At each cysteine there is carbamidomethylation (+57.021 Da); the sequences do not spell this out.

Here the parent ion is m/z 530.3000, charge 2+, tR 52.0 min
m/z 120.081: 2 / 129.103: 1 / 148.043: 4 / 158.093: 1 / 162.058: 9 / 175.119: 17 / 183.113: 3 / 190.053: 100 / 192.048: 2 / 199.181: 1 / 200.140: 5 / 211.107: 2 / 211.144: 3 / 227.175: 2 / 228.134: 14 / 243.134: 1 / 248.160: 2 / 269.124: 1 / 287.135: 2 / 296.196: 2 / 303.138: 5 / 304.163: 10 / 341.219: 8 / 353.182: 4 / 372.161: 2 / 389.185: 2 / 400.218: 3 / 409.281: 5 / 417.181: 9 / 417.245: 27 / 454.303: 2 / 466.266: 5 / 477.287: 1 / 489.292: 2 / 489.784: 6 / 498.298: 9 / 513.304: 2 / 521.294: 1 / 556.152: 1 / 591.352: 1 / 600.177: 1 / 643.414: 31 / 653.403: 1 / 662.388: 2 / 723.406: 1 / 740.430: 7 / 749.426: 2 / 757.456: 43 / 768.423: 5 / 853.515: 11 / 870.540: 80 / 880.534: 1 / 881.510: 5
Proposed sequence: (ac)-M(ox)LNLLLER - 90%
Theoretical neutral mass: 1058.5794 Da; Error: +5.7 ppm; Matched intensity: 87%; Protein match: M-phase inducer phosphatase 3 (CDC25C, P30307); Residues: 28-35; Species: Homo sapiens; Measured neutral mass: 1058.585 Da
Interpreted peaks:
y1-17: 158.093
a1: 162.058
y1: 175.119
b1: 190.053
int(LL-28): 199.181
int(LN-28): 200.140
int(LL): 227.175
int(LN): 228.134
int(LE): 243.134
y2-17: 287.135
b2: 303.138
y2: 304.163
int(LNL): 341.219
b3-64: 353.182
a3: 389.185
y3-17: 400.218
b3: 417.181
y3: 417.245
int(LNLL): 454.303
b4-64: 466.266
p-64^2+: 498.298
y4-17: 513.304
p-18^2+: 521.294
y5: 643.414
y6-17: 740.430
y6: 757.456
y7-17: 853.515
y7: 870.540

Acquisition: The analysed material came from Homo sapiens. The peptides come from proteins digested with trypsin. Fragment ions were generated by HCD.